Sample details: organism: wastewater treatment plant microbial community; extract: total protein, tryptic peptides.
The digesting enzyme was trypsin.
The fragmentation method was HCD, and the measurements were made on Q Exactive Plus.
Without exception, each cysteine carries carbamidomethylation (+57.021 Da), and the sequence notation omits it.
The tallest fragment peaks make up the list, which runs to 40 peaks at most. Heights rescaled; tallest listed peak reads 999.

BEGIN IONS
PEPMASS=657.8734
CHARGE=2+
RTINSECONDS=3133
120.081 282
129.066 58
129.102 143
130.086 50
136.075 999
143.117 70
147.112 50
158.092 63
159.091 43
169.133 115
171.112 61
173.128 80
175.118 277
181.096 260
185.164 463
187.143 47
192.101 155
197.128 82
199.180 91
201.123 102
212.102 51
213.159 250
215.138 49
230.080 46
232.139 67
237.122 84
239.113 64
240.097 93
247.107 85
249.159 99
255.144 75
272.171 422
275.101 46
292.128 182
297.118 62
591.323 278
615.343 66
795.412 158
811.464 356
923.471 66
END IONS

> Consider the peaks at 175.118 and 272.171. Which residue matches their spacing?
Observed 97.053, residue mass 97.053, matched to proline (P).

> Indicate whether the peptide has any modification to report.
Negative.

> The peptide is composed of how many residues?
Number of residues: 11.

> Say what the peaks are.
175.118	y1
272.171	y2
615.343	y5
811.464	y7
213.159	b2
158.092	y1-NH3
255.144	y2-NH3
185.164	a2
169.133	int PV-CO
173.128	int VT-CO
187.143	int TI-CO
197.128	int PV
201.123	int VT
215.138	int TI
292.128	int YQ
136.075	imm Y

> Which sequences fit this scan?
{"VIYQPVTIEPR": "high, 99%"}